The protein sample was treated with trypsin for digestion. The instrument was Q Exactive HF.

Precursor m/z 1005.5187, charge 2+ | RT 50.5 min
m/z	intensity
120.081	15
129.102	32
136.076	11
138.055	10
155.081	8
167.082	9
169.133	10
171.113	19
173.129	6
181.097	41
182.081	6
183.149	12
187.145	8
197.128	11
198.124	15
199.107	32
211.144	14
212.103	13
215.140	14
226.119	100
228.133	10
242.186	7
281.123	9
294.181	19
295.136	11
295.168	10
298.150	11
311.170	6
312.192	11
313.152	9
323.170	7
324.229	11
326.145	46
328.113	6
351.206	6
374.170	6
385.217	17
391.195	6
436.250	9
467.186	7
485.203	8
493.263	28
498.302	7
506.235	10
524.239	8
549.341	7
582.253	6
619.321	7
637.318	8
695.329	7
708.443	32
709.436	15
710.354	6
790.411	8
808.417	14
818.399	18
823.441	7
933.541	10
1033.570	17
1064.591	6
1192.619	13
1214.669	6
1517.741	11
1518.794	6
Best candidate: DGSPQPLLKAGGAPGGNPTLY
Probability correct: 90%
Mass error: +0.5 ppm
Share of listed intensity explained: 18%
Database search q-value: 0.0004
Neutral mass: 2009.023 Da
Specificity: one end was not made by the enzyme
Identified fragments: y1+ (182.081), y2+ (295.168), y4+ (493.263), y8+ (818.399), b5+ (485.203), b6+ (582.253), b7+ (695.329), b8+ (808.417), b11+ (1064.591), b13+ (1192.619), b17+ (1517.741), b5-H2O+ (467.186), b8-H2O+ (790.411), imm Y (136.076)